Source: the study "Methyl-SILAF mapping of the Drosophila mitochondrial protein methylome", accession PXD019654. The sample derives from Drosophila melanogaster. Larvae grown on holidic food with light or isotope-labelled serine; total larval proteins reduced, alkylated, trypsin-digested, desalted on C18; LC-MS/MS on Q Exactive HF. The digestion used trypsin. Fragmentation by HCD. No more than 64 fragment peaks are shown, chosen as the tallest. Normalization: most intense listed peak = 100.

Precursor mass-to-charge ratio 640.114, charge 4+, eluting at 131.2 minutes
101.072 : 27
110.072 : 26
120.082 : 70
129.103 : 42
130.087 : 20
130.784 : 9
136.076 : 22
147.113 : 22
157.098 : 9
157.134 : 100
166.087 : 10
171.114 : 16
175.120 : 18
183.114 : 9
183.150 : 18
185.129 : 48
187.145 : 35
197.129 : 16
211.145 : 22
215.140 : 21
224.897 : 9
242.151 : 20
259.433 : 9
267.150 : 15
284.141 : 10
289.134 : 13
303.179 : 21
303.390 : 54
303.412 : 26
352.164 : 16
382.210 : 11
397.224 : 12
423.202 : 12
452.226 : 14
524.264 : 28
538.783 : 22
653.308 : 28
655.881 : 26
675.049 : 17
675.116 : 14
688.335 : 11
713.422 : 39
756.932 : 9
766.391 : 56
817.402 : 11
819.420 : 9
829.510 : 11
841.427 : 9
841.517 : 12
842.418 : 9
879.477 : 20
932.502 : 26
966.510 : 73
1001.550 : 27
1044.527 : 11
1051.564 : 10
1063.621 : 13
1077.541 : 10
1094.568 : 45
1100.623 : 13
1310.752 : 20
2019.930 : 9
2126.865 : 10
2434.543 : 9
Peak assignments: 147.113 is y1 | 187.145 is y3^2 | 713.422 is y6 | 841.517 is y7 | 1001.550 is y8 | 1100.623 is y9 | 1310.752 is y11 | 655.881 is y11^2 | 756.932 is y13^2 | 185.129 is b2 | 819.420 is b7 | 932.502 is b8 | 129.103 is y1-H2O | 130.087 is y1-NH3 | 157.134 is a2 | 352.164 is VDH internal | 397.224 is PWL internal | 423.202 is AVDH internal | 101.072 is imm Q | 110.072 is imm H
Top hit: LAVDHPWLLTTPLVC[+57.0215]KPDQLIK [very high, 99%]
Mods: carbamidomethylation on C15
Molecular formula: C119H193N29O31S
Matched intensity: 38%
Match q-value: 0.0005
Observed mass: 2556.427 Da
Residues the ladder does not order: L1-A2, V3-W7, P12-L13, P17-Q19